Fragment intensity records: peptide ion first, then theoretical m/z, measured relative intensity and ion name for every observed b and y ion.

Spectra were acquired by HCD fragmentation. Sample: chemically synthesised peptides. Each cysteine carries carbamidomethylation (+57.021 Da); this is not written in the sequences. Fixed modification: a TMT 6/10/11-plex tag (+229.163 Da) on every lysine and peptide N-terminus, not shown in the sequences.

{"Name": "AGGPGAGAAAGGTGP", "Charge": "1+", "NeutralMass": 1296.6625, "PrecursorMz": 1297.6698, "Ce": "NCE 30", "Mz": [116.071, 173.092, 301.207, 331.161, 358.229, 388.183, 415.250, 459.220, 512.303, 530.257, 569.324, 601.294, 640.362, 658.315, 697.383, 729.353, 768.420, 786.374, 839.457, 883.427, 910.494, 940.448, 967.516, 997.470, 1024.537, 1125.585, 1182.606], "intensity": [100, 200, 1801, 100, 1200, 200, 3401, 300, 300, 500, 2500, 200, 5898, 500, 4099, 100, 7998, 100, 10000, 3101, 8999, 1200, 4199, 1700, 3799, 4500, 3799], "label": ["y1", "y2", "b1", "y4", "b2", "y5", "b3", "y6", "b4", "y7", "b5", "y8", "b6", "y9", "b7", "y10", "b8", "y11", "b9", "y12", "b10", "y13", "b11", "y14", "b12", "b13", "b14"]}

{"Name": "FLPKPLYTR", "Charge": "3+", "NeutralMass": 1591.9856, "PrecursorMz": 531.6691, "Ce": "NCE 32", "Mz": [175.119, 276.167, 377.239, 439.230, 472.820, 490.323, 552.342, 577.889, 608.884, 649.367, 659.420, 709.944, 1103.677], "intensity": [5806, 323, 2903, 323, 10000, 3225, 8389, 6450, 4517, 2581, 5161, 5483, 645], "label": ["y1", "y2", "b1", "y3", "b4²⁺", "b2", "y7²⁺", "b6²⁺", "y8²⁺", "y5", "b7²⁺", "b8²⁺", "y7"]}

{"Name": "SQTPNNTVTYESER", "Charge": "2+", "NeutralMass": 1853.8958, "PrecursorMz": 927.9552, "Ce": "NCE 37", "Mz": [175.119, 304.162, 317.202, 391.194, 445.261, 520.236, 546.308, 655.305, 683.299, 757.404, 784.347, 871.447, 883.416, 972.495, 984.463, 1071.563, 1098.506, 1172.611, 1212.549, 1309.602, 1335.674, 1410.650, 1464.717, 1538.708, 1680.791], "intensity": [5171, 690, 4482, 3794, 7588, 862, 8276, 172, 1207, 1207, 2241, 1724, 1552, 2241, 1207, 1552, 1207, 1035, 690, 10000, 345, 1897, 517, 862, 1207], "label": ["y1", "y2", "b1", "y3", "b2", "y4", "b3", "y11²⁺", "y5", "b5", "y6", "b6", "y7", "b7", "y8", "b8", "y9", "b9", "y10", "y11", "b10", "y12", "b11", "y13", "b13"]}

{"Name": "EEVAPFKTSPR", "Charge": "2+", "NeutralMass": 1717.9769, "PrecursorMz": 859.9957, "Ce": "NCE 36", "Mz": [175.119, 272.172, 359.213, 460.251, 488.255, 531.319, 566.837, 587.324, 616.372, 630.374, 658.361, 680.893, 724.414, 755.414, 772.940, 817.509, 902.482, 964.578, 1061.630, 1132.668, 1231.736, 1259.740, 1360.788], "intensity": [1774, 2097, 6289, 2903, 10000, 1774, 1451, 7256, 1451, 2258, 7095, 2742, 1613, 323, 968, 323, 484, 484, 8711, 6611, 4517, 645, 4355], "label": ["y1", "y2", "b1", "y4", "b2", "y7²⁺", "y8²⁺", "b3", "y9²⁺", "b7²⁺", "b4", "y10²⁺", "b9²⁺", "b5", "b10²⁺", "y5", "b6", "y6", "y7", "y8", "y9", "b7", "b8"]}

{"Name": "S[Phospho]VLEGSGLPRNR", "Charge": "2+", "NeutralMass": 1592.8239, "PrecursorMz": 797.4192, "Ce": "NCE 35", "Mz": [175.119, 289.162, 397.169, 428.741, 542.316, 599.339, 609.321, 738.364, 856.475, 985.517, 1052.523, 1098.601, 1305.677], "intensity": [10000, 1801, 3701, 1000, 2700, 1700, 2700, 1200, 4199, 1400, 900, 1700, 1801], "label": ["y1", "y2", "b1", "y8²⁺", "y4", "y11²⁺", "b3", "b4", "y8", "y9", "b8", "y10", "b10"]}

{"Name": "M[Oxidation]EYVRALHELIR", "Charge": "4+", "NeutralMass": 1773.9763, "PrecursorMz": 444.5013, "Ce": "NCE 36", "Mz": [175.119, 288.203, 334.198, 377.206, 401.287, 415.892, 423.919, 426.259, 458.906, 462.744, 466.933, 498.263, 504.309, 506.248, 530.330, 553.843, 554.805, 623.334, 635.375, 667.389, 669.312, 687.856, 699.896, 768.380, 780.473, 851.510], "intensity": [7163, 4031, 1791, 448, 7759, 149, 448, 448, 149, 2090, 149, 2239, 448, 1045, 10000, 895, 3730, 1343, 746, 1045, 298, 149, 746, 149, 298, 448], "label": ["y1", "y2", "y5²⁺", "b1", "y3", "b8³⁺", "y10³⁺", "y7²⁺", "b9³⁺", "b5²⁺", "y11³⁺", "b6²⁺", "y8²⁺", "b2", "y4", "y9²⁺", "b7²⁺", "b8²⁺", "y10²⁺", "y5", "b3", "b9²⁺", "y11²⁺", "b4", "y6", "y7"]}

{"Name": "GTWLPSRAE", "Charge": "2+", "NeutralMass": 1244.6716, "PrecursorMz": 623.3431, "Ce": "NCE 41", "Mz": [148.060, 219.098, 287.192, 375.199, 388.239, 514.298, 549.817, 559.283, 574.319, 672.367, 687.403, 858.447, 871.488, 959.495], "intensity": [800, 700, 1400, 500, 4399, 1100, 200, 3601, 10000, 1300, 7900, 1400, 600, 1700], "label": ["y1", "y2", "b1", "y3", "b2", "b7²⁺", "b8²⁺", "y5", "b3", "y6", "b4", "y7", "b6", "y8"]}